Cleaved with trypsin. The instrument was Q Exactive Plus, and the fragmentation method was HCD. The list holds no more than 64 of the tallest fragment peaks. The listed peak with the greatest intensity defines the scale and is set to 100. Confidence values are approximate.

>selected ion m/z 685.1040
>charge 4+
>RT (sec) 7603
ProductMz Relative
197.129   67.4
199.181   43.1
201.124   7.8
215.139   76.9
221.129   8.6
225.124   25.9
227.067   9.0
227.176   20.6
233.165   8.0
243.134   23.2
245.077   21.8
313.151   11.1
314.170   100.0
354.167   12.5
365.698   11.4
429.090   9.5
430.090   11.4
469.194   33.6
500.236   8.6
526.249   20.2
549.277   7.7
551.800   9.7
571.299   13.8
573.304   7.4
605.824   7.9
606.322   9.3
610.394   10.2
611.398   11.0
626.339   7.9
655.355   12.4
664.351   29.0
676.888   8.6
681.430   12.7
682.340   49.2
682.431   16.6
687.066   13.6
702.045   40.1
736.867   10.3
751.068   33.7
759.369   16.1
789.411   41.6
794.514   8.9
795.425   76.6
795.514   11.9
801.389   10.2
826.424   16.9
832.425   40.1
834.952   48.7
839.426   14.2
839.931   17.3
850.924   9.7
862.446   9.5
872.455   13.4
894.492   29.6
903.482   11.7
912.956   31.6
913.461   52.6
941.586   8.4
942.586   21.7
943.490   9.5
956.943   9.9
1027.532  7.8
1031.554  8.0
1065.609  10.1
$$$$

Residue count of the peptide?
Its length is 24 residues.

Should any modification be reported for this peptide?
Yes, it carries a heavy SILAC label on R24.

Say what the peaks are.
197.129 -> VP internal | 215.139 -> a2 | 225.124 -> b2-H2O | 227.067 -> ED-H2O internal | 243.134 -> b2 | 245.077 -> ED internal | 314.170 -> y2 | 354.167 -> b3-H2O | 469.194 -> b4-H2O | 526.249 -> y4 | 551.800 -> y10++ | 626.339 -> y17+++ | 664.351 -> y18+++ | 682.340 -> y6 | 702.045 -> y19+++ | 751.068 -> y20+++ | 789.411 -> y21+++ | 795.425 -> y7 | 832.425 -> y22+++ | 834.952 -> y15++ | 894.492 -> y8 | 903.482 -> y16++ | 1031.554 -> y9

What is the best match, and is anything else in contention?
EIEDFLNAHPQVIEAHVIGVPDER[+10.0083] (99%)

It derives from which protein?
Medium-chain acyl-CoA ligase ACSF2, mitochondrial (Acsf2, Q9VMR6), residues 493 to 516.

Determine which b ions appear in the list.
b2.

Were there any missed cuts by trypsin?
No site was missed.

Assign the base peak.
Identity of m/z 314.170: y2 - the last 2 residues (ER), charge 1+.